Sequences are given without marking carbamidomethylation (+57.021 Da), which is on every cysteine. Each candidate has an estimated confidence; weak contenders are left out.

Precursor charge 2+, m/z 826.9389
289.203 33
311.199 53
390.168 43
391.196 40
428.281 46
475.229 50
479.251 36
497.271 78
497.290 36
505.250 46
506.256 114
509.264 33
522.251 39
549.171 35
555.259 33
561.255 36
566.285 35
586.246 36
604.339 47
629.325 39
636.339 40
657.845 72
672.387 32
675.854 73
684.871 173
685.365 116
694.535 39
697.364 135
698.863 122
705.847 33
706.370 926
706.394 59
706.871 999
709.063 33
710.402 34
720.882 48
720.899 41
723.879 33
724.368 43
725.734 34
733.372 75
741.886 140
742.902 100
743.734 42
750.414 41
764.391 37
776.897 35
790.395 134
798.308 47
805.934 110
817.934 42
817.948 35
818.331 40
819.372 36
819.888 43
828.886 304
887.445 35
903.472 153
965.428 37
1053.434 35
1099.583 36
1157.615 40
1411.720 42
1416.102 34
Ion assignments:
505.250  y4
790.395  y6
903.472  y7
1099.583  y9
629.325  y11++
657.845  y12++
1411.720  y13
706.370  y13++
741.886  y14++
497.271  b6
750.414  b9
697.364  y13-H2O++
733.372  y14-NH3++
479.251  b6-H2O
817.948  precursor-H2O++
509.264  int PGTGPV
706.871  y13++ isotope
Candidates: {"GIAPGTGPVINK(carb)GCLR": "leaning, 75%"}
Neutral mass: 1651.863 Da

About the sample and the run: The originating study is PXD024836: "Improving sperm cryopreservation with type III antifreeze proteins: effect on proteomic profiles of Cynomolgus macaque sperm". Conditions of this sample: organism: Macaca fascicularis; material: sperm. enzyme=trypsin. Instrument of acquisition: timsTOF Pro.